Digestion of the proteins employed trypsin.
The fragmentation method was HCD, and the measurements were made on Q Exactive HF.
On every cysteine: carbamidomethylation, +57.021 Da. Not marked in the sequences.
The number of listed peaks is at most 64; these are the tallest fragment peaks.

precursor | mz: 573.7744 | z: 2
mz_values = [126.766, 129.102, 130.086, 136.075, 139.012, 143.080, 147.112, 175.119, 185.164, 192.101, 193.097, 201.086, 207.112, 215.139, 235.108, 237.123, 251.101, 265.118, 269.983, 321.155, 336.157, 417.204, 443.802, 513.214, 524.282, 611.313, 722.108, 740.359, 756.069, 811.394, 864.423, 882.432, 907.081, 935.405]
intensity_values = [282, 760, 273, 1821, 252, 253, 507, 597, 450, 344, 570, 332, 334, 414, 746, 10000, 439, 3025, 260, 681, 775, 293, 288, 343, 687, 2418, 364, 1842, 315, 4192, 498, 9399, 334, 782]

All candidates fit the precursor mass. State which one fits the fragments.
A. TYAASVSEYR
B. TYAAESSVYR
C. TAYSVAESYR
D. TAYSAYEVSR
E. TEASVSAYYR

TYAAESSVYR (B). Matched b and y ions by option: 6 for A, 8 for B, 3 for C, 3 for D and 1 for E.

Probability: 99%
Fragment ions:
| m/z | ion |
|---|---|
| 136.075 | imm. Y |
| 143.080 | AA internal |
| 175.119 | y1 |
| 201.086 | AE internal |
| 207.112 | YA-CO internal |
| 235.108 | YA internal |
| 237.123 | a2 |
| 265.118 | b2 |
| 321.155 | y2-NH3 |
| 336.157 | b3 |
| 524.282 | y4 |
| 611.313 | y5 |
| 740.359 | y6 |
| 811.394 | y7 |
| 864.423 | y8-H2O |
| 882.432 | y8 |